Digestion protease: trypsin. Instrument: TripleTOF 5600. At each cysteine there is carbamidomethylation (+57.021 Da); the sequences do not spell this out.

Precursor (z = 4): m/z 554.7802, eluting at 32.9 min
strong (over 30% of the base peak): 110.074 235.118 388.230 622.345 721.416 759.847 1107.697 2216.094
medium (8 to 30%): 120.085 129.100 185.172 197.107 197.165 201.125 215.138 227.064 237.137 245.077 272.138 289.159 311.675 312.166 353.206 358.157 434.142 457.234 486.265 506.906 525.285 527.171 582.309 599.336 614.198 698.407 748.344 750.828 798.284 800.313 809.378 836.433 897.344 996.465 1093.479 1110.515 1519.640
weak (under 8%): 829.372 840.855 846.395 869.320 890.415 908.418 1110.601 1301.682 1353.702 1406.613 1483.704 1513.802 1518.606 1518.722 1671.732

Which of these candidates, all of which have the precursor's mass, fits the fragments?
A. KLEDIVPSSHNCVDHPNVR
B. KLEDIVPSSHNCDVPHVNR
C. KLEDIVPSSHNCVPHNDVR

Answer B: KLEDIVPSSHNCDVPHVNR.

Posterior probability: 0.99
Explained peaks: 622.35 is y5 | 2216.09 is prec | 759.85 is y13++ | 721.42 is y6 | 235.12 is b4-NH3++ | 110.07 is imm(H) | 388.23 is y3 | 525.29 is y4 | 358.16 is internal LED | 245.08 is internal ED | 698.41 is b6 | 599.34 is b5 | 1110.52 is y9 | 272.14 is y2-NH3 | 996.47 is y8 | 836.43 is y7 | 809.38 is y14++ | 227.06 is internal ED-H2O | 289.16 is y2 | 311.68 is y5++ | 486.27 is b4 | 506.91 is y13+++ | 1093.48 is y9-NH3 | 748.34 is b13++ | 582.31 is b5-NH3 | 750.83 is y13-H2O++ | 846.40 is b15++